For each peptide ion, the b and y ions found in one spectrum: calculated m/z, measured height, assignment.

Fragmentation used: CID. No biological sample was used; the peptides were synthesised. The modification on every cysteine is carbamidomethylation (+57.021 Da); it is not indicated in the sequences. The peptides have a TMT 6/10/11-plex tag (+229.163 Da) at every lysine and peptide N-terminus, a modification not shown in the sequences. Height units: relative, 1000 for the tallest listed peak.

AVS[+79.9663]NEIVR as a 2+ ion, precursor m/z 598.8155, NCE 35
```text
175.119|220 (y1)
258.661|20 (y4++)
274.187|240 (y2)
301.207|210 (b1)
315.682|60 (y5++)
387.271|640 (y3)
399.181|40 (y6++)
400.276|220 (b2)
448.716|50 (y7++)
516.314|160 (y4)
567.274|800 (b3)
630.357|1000 (y5)
681.317|70 (b4)
797.355|200 (y6)
810.360|530 (b5)
896.424|70 (y7)
923.444|310 (b6)
1022.512|380 (b7)
```

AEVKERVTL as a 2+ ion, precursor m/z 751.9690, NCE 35
```text
301.207|140 (b1)
430.250|430 (b2)
443.792|50 (b4++)
487.813|40 (y6++)
488.319|550 (y4)
508.313|150 (b5++)
529.318|100 (b3)
537.348|460 (y7++)
586.364|1000 (b6++)
601.869|120 (y8++)
617.362|130 (y5)
635.898|440 (b7++)
686.422|890 (b8++)
886.576|170 (b4)
974.620|250 (y6)
1015.619|540 (b5)
1073.688|410 (y7)
1171.720|20 (b6)
1202.731|260 (y8)
```

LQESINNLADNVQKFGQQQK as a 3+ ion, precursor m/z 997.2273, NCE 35
```text
343.254|50 (b1)
376.276|80 (y1)
471.313|70 (b2)
504.334|50 (y2)
600.355|130 (b3)
632.393|70 (y3)
661.403|70 (y7++)
687.387|100 (b4)
725.433|100 (y8++)
760.451|40 (y4)
774.967|80 (y9++)
800.472|120 (b5)
817.473|210 (y5)
831.988|1000 (y10++)
889.502|120 (y11++)
914.514|150 (b6)
925.020|140 (y12++)
964.541|330 (y6)
981.562|60 (y13++)
1013.570|100 (b14++)
1028.557|90 (b7)
1038.584|80 (y14++)
1087.104|250 (b15++)
1095.605|80 (y15++)
1115.615|60 (b16++)
1141.641|100 (b8)
1152.147|40 (y16++)
1179.645|70 (b17++)
1195.663|240 (y17++)
1212.679|80 (b9)
1243.674|110 (b18++)
1260.185|70 (y18++)
1307.703|170 (b19++)
1321.799|90 (y7)
1324.214|200 (y19++)
1327.706|430 (b10)
1441.748|50 (b11)
1449.858|80 (y8)
1540.817|50 (b12)
1548.926|20 (y9)
1662.969|40 (y10)
1668.875|40 (b13)
1777.996|20 (y11)
1849.033|20 (y12)
```

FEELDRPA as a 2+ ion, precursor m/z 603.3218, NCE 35
```text
187.108|40 (y2)
229.622|10 (y4++)
343.209|300 (y3)
377.239|60 (b1)
415.206|10 (y7++)
458.236|20 (y4)
506.281|150 (b2)
510.272|1000 (b6++)
558.798|160 (b7++)
571.320|280 (y5)
635.324|230 (b3)
700.362|110 (y6)
748.408|110 (b4)
829.405|80 (y7)
863.435|620 (b5)
1019.536|10 (b6)
```

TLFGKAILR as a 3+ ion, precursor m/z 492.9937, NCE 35
```text
175.119|180 (y1)
288.203|30 (y2)
331.218|70 (b1)
401.287|10 (y3)
415.295|30 (y5++)
444.302|140 (b2)
472.324|70 (y4)
503.328|220 (b5++)
517.340|90 (y7++)
538.847|490 (b6++)
573.882|250 (y8++)
591.370|30 (b3)
595.389|710 (b7++)
648.392|20 (b4)
651.931|1000 (b8++)
829.582|10 (y5)
886.604|10 (y6)
1033.672|10 (y7)
1146.756|10 (y8)
```

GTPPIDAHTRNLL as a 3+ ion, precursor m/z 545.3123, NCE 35
```text
287.192|20 (b1)
359.229|30 (y3)
377.222|370 (y6++)
388.239|390 (b2)
412.741|900 (y7++)
470.254|220 (y8++)
485.292|100 (b3)
509.780|440 (b8++)
515.330|520 (y4)
526.796|40 (y9++)
560.303|220 (b9++)
575.322|20 (y10++)
582.345|10 (b4)
616.378|1000 (y5)
623.849|140 (y11++)
638.354|20 (b10++)
674.373|200 (y12++)
695.429|450 (b5)
751.917|10 (b12++)
753.437|350 (y6)
810.456|1000 (b6)
824.474|90 (y7)
881.493|460 (b7)
939.501|170 (y8)
1052.585|30 (y9)
```

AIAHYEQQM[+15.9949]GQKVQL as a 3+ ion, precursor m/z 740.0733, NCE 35
```text
301.207|61 (b1)
311.697|151 (b4++)
359.229|61 (y3)
393.229|121 (b5++)
414.291|91 (b2)
457.750|424 (b6++)
485.328|242 (b3)
521.780|424 (b7++)
524.805|91 (y7++)
585.809|545 (b8++)
588.834|273 (y8++)
622.387|545 (b4)
659.327|1000 (b9++)
687.837|242 (b10++)
716.487|333 (y4)
717.385|666 (y10++)
751.867|91 (b11++)
785.451|242 (b5)
798.916|91 (y11++)
844.545|61 (y5)
867.446|61 (y12++)
901.567|545 (y6)
902.964|273 (y13++)
914.493|303 (b6)
930.496|242 (b12++)
980.030|151 (b13++)
1042.552|151 (b7)
1044.059|61 (b14++)
1048.602|212 (y7)
1170.610|61 (b8)
1176.661|61 (y8)
1304.719|61 (y9)
```

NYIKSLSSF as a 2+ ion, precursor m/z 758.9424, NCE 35
```text
253.118|10 (y2)
344.213|210 (b1)
489.313|460 (b4++)
507.276|300 (b2)
532.829|680 (b5++)
540.266|30 (y5)
587.339|10 (y8++)
589.371|1000 (b6++)
620.361|250 (b3)
632.887|960 (b7++)
676.403|820 (b8++)
897.524|390 (y6)
977.618|70 (b4)
1010.608|260 (y7)
1064.651|30 (b5)
1173.672|240 (y8)
1177.734|30 (b6)
```

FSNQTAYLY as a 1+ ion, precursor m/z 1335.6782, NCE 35
```text
464.271|20 (b2)
578.314|50 (b3)
706.372|140 (b4)
807.420|210 (b5)
878.457|500 (b6)
1041.520|1000 (b7)
1154.604|940 (b8)
```

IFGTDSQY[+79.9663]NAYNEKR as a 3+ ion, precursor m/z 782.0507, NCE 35
```text
266.692|200 (y2++)
331.213|30 (y3++)
343.254|280 (b1)
388.235|80 (y4++)
469.766|150 (y5++)
490.323|180 (b2)
505.285|170 (y6++)
532.377|130 (y2)
547.344|80 (b3)
562.307|90 (y7++)
648.392|80 (b4)
661.419|40 (y3)
683.821|90 (y8++)
747.851|80 (y9++)
763.419|1000 (b5)
775.462|50 (y4)
791.367|990 (y10++)
848.880|110 (y11++)
850.451|120 (b6)
899.404|110 (y12++)
927.915|250 (y13++)
938.526|70 (y5)
978.509|90 (b7)
1001.449|630 (y14++)
1009.563|110 (y6)
1085.517|480 (b14++)
1123.606|50 (y7)
1221.539|50 (b8)
1335.582|40 (b9)
1366.635|20 (y8)
1406.619|70 (b10)
1569.682|20 (b11)
1581.726|10 (y10)
1683.725|10 (b12)
1812.768|40 (b13)
```

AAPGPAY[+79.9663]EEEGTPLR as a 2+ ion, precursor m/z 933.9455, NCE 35
```text
301.207|300 (b1)
372.244|650 (b2)
385.256|160 (y3)
401.209|10 (y7++)
465.730|20 (y8++)
469.297|50 (b3)
486.303|50 (y4)
526.319|130 (b4)
543.325|290 (y5)
587.245|20 (y9++)
622.763|10 (y10++)
671.290|60 (y11++)
672.367|180 (y6)
694.409|80 (b6)
699.800|40 (y12++)
748.327|220 (y13++)
783.845|120 (y14++)
801.410|140 (y7)
937.438|10 (b7)
1066.481|110 (b8)
1173.482|90 (y9)
1195.523|180 (b9)
1244.520|50 (y10)
1324.566|310 (b10)
1341.572|120 (y11)
1381.587|70 (b11)
1398.594|280 (y12)
1482.635|40 (b12)
1495.646|1000 (y13)
1566.684|110 (y14)
1579.688|10 (b13)
1692.772|130 (b14)
```

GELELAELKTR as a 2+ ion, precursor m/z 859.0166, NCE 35
```text
276.167|30 (y2)
287.192|50 (b1)
416.234|520 (b2)
473.798|40 (y6++)
529.318|280 (b3)
530.340|140 (y7++)
594.861|40 (y8++)
633.424|200 (y3)
651.403|390 (y9++)
658.361|1000 (b4)
715.924|60 (y10++)
721.437|360 (b9++)
746.509|920 (y4)
771.445|960 (b5)
842.482|560 (b6)
875.551|330 (y5)
946.588|560 (y6)
971.525|780 (b7)
1059.672|640 (y7)
1084.609|140 (b8)
1188.715|400 (y8)
1301.799|430 (y9)
1430.842|80 (y10)
1441.867|140 (b9)
1542.914|290 (b10)
```